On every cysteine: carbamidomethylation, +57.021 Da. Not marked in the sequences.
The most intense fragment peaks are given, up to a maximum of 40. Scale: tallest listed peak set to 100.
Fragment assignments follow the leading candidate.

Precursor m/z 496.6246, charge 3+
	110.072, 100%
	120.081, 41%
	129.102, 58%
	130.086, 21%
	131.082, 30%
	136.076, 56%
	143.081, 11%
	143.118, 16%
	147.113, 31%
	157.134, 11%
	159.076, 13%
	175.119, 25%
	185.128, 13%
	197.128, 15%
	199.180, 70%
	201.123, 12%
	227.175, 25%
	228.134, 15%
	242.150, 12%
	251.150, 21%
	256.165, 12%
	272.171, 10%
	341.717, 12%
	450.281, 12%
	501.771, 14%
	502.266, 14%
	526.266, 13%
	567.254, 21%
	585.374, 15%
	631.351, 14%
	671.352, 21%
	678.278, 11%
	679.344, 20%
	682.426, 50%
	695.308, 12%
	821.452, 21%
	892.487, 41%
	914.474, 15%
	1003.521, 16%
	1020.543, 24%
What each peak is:
* 120.081 = Imm-F
* 129.102 = y(1)-H2O
* 130.086 = y(1)-NH3
* 147.113 = y(1)
* 197.128 = y(3)^2+
* 199.180 = a(2)
* 227.175 = b(2)
* 242.150 = int(AAV)
* 256.165 = int(LAA)
* 501.771 = y(9)-H2O^2+
* 502.266 = y(9)-NH3^2+
* 631.351 = y(12)^2+
* 821.452 = y(7)
* 892.487 = y(8)
* 1003.521 = y(9)-NH3
* 1020.543 = y(9)
Possible sequences:
1) ILAAVQAANDKFVK	fairly high, 90%
Intensity explained: 44%
Bond coverage: 6 of 13
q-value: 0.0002
Stretches of unproven order: A3-V5, A8-K11, F12-V13

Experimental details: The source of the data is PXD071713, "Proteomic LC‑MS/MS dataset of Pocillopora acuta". Sample organism: Pocillopora acuta. Sample details: material: whole larvae (pool of 10); time: stage 4 settler. The protease used was trypsin. Fragment spectra were generated by HCD and measured on Q Exactive HF.